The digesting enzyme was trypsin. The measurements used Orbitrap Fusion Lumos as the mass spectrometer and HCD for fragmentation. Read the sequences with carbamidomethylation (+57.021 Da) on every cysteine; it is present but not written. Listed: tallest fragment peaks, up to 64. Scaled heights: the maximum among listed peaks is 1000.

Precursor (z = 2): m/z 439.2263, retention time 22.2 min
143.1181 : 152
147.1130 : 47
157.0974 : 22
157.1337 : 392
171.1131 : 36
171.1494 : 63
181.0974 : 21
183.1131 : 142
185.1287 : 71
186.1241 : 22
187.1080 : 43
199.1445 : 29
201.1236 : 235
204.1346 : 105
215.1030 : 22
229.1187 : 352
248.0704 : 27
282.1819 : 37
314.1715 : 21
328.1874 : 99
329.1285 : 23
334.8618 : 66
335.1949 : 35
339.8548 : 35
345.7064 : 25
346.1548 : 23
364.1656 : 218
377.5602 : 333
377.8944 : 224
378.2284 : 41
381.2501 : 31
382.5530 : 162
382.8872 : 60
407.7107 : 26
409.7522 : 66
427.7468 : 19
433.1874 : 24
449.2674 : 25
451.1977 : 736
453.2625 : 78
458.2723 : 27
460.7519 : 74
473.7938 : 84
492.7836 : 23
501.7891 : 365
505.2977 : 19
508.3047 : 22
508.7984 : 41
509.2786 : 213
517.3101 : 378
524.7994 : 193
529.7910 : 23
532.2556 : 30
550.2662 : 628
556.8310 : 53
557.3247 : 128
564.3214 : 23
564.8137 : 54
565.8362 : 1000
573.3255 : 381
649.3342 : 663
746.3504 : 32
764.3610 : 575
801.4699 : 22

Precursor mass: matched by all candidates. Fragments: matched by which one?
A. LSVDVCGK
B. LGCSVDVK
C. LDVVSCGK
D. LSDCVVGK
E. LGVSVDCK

Answer: C, LDVVSCGK. How many b and y ions match? 5 for A, 3 for B, 9 for C, 4 for D and 3 for E.

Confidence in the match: firm
Peak identities: 147.1130 y1; 204.1346 y2; 364.1656 y3; 451.1977 y4; 550.2662 y5; 649.3342 y6; 764.3610 y7; 229.1187 b2; 328.1874 b3; 186.1241 y2-18; 187.1080 y2-17; 346.1548 y3-18; 433.1874 y4-18; 532.2556 y5-18; 746.3504 y7-18; 201.1236 a2; 171.1494 int VV-28; 199.1445 int VV; 215.1030 int DV; 248.0704 int SC; 314.1715 int DVV